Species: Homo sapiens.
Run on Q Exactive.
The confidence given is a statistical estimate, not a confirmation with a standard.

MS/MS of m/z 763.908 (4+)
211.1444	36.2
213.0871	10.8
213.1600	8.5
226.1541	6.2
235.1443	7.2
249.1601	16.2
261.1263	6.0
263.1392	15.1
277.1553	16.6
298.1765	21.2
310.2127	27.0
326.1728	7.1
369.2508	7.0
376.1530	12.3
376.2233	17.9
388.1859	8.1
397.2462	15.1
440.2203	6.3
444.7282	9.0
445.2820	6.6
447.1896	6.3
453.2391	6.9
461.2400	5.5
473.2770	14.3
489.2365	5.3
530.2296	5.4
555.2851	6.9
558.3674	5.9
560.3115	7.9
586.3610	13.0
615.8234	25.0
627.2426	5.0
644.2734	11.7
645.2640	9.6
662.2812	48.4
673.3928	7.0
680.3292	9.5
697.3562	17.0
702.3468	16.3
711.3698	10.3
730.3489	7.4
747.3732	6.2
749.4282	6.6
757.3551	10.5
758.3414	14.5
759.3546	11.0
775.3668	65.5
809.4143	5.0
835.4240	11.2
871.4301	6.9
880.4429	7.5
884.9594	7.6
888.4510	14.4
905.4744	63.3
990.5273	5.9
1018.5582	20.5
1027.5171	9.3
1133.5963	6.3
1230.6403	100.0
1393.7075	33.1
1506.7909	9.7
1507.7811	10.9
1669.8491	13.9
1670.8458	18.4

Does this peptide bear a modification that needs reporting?
Yes, the peptide has oxidation on M2.

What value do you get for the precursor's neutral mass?
3051.603 Da. Working: subtract the proton mass 1.00728 from the m/z, then multiply by 4.

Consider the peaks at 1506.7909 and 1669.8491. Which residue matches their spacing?
The interval measures 163.0582 and matches tyrosine (Y), residue mass 163.0633.

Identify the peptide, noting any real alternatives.
1) IM[+15.9949]DATNILVSPLVYLYPDIPKEEAFGK 99%

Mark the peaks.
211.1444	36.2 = PL internal
213.0871	10.8 = PD internal
213.1600	8.5 = LV internal
226.1541	6.2 = PK internal
235.1443	7.2 = VY-CO internal
249.1601	16.2 = YL-CO internal
261.1263	6.0 = b2+
263.1392	15.1 = VY internal
277.1553	16.6 = YL internal
298.1765	21.2 = SPL internal
310.2127	27.0 = PLV internal
326.1728	7.1 = PDI internal
369.2508	7.0 = n/a
376.1530	12.3 = b3+
376.2233	17.9 = LVY internal
388.1859	8.1 = n/a
397.2462	15.1 = LVSP internal
440.2203	6.3 = YLY internal
444.7282	9.0 = y8-NH3++
445.2820	6.6 = n/a
447.1896	6.3 = b4+
453.2391	6.9 = y8++
461.2400	5.5 = n/a
473.2770	14.3 = PLVY internal
489.2365	5.3 = LYPD internal
530.2296	5.4 = b5-H2O+
555.2851	6.9 = PKEEA internal
558.3674	5.9 = n/a
560.3115	7.9 = n/a
586.3610	13.0 = PLVYL internal
615.8234	25.0 = y11++
627.2426	5.0 = n/a
644.2734	11.7 = b6-H2O+
645.2640	9.6 = b6-NH3+
662.2812	48.4 = b6+
673.3928	7.0 = n/a
680.3292	9.5 = y6+
697.3562	17.0 = y12++
702.3468	16.3 = PKEEAF internal
711.3698	10.3 = b7-CH4SO+
730.3489	7.4 = n/a
747.3732	6.2 = a7+
749.4282	6.6 = PLVYLY internal
757.3551	10.5 = b7-H2O+
758.3414	14.5 = b7-NH3+
759.3546	11.0 = b7-NH3+ isotope
775.3668	65.5 = b7+
809.4143	5.0 = n/a
835.4240	11.2 = y14++
871.4301	6.9 = b8-NH3+
880.4429	7.5 = n/a
884.9594	7.6 = y15++
888.4510	14.4 = b8+
905.4744	63.3 = y8+
990.5273	5.9 = n/a
1018.5582	20.5 = y9+
1027.5171	9.3 = n/a
1133.5963	6.3 = y10+
1230.6403	100.0 = y11+
1393.7075	33.1 = y12+
1506.7909	9.7 = y13+
1507.7811	10.9 = y13+ isotope
1669.8491	13.9 = y14+
1670.8458	18.4 = y14+ isotope

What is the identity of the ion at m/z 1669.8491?
m/z 1669.8491 represents y14+, namely the last 14 residues (YLYPDIPKEEAFGK), charge 1+.